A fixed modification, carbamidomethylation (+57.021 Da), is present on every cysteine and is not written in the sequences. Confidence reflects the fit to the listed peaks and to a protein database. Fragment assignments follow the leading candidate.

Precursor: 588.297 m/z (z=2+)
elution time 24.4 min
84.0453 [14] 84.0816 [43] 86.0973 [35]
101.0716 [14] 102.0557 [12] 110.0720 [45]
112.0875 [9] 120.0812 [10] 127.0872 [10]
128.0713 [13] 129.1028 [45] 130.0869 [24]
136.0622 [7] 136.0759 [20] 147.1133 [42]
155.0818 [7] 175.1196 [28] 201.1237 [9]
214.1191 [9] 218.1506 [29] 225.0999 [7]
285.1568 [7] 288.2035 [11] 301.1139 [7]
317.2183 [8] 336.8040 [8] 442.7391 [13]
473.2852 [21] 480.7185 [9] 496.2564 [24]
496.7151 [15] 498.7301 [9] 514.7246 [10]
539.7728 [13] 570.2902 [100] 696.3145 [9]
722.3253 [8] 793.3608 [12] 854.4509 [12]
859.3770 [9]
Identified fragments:
imm K-NH3	84.0816
imm L/I	86.0973
imm H	110.0720
y1-H2O	129.1028
y1-NH3	130.0869
imm Y	136.0759
y1	147.1133
y2-NH3	201.1237
y2	218.1506
y3	317.2183
y8++	496.2564
y9++	539.7728
b6	696.3145
y7	854.4509
b7	859.3770
ID: PSHCTIYVAK [99%]
Theoretical neutral mass: 1174.5805 Da | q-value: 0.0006 | From protein: Leucine--tRNA ligase, cytoplasmic (LARS1, Q9P2J5) | Protein positions: 933-942 | Organism: Homo sapiens | Order not shown by the fragments: C4-I6

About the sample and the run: The sample derives from Homo sapiens. Protein digestion was performed with trypsin. Precursor fragmentation: HCD.